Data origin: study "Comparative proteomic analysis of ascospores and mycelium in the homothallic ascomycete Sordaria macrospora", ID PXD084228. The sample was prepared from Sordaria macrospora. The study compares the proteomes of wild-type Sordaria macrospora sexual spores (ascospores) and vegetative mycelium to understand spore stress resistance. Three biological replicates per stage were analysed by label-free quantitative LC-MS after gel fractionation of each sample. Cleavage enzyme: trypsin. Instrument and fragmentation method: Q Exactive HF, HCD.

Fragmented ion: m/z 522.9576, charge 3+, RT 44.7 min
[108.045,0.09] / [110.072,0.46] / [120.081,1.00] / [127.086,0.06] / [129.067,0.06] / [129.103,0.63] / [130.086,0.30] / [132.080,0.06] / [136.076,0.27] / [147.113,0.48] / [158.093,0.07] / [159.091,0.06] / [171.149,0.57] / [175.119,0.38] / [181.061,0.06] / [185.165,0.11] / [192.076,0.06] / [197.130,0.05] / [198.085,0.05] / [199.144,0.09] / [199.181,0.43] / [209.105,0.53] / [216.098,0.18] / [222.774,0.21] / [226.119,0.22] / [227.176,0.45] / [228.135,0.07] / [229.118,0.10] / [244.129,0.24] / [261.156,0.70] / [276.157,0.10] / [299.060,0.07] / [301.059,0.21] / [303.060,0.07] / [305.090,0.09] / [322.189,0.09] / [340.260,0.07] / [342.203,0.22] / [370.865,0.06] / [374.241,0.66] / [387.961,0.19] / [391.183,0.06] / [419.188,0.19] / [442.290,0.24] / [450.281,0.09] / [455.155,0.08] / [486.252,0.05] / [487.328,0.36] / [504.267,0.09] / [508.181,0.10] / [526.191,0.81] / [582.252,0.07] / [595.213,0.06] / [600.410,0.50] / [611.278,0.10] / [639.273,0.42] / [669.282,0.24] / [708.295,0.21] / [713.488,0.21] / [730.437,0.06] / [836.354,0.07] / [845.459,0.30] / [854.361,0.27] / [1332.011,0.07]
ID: AHSDDISQILILNK
Estimated probability: 99%
Mods: none
Calculated monoisotopic mass: 1565.8413 Da
Bonds covered: 9 of 13
Taxon: Sordaria macrospora
Precursor neutral mass: 1565.851 Da
Matched peaks:
147.11,y(1)
261.16,y(2)
374.24,y(3)
487.33,y(4)
600.41,y(5)
713.49,y(6)
209.11,b(2)
526.19,b(5)
639.27,b(6)
854.36,b(8)
129.10,y(1)-H2O
130.09,y(1)-NH3
244.13,y(2)-NH3
508.18,b(5)-H2O
708.30,b(7)-H2O
836.35,b(8)-H2O
611.28,a(6)
199.18,internal-IL-CO
216.10,internal-SQ
227.18,internal-IL
228.14,internal-LN
229.12,internal-DI
340.26,internal-ILI
455.16,internal-HSDD
110.07,immonium H